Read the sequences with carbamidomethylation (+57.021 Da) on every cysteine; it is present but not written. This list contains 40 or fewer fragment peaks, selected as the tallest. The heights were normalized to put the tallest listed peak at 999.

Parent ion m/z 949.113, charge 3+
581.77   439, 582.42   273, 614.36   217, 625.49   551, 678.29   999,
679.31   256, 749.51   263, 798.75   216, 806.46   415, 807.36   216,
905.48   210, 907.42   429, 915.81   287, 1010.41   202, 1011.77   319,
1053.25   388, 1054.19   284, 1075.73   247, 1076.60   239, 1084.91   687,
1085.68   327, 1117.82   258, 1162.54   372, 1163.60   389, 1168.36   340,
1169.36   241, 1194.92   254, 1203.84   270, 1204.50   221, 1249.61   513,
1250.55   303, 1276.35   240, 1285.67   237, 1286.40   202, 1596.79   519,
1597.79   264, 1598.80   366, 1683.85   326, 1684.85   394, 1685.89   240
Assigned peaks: y5 at 678.29; y7 at 806.46; y8 at 907.42; y11 at 1162.54; y12 at 1249.61; y12^2 at 625.49; y21^2 at 1053.25; y22^2 at 1117.82; y23^2 at 1168.36; y24^2 at 1203.84; b15 at 1596.79; b15^2 at 798.75; b16 at 1683.85; b22^2 at 1084.91; b25^2 at 1286.40; y25-H2O^2 at 1276.35; b20-H2O^2 at 1011.77; b22-H2O^2 at 1075.73; b14^2 or y6 at 749.51; y5 M+1 at 679.31; y7 M+1 at 807.36; y12 M+1 at 1250.55; b15 M+1 at 1597.79; b16 M+1 at 1684.85
Best match: IYYATESLGSGAHFVSPGTTGAPCM[Oxidation]VR, probable, 90%
Elemental formula: C124H189N33O40S2
Share of listed intensity explained: 67%
Protein: Lipoprotein (MXAN_1689, Q1DBN2)
Measured neutral mass: 2844.317 Da
Order not shown by the fragments: I1-Y3, S7-V15, P17-T19, G21-A22, P23-M25, V26-R27

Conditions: Sample conditions: organism: Microcoleus autumnalis (Phormidium autumnale); material: cell envelope. Cleavage enzyme: trypsin. Note that the data were acquired on LTQ Orbitrap Elite with CID fragmentation. Low-resolution MS/MS; allow 0.5 m/z on fragment masses.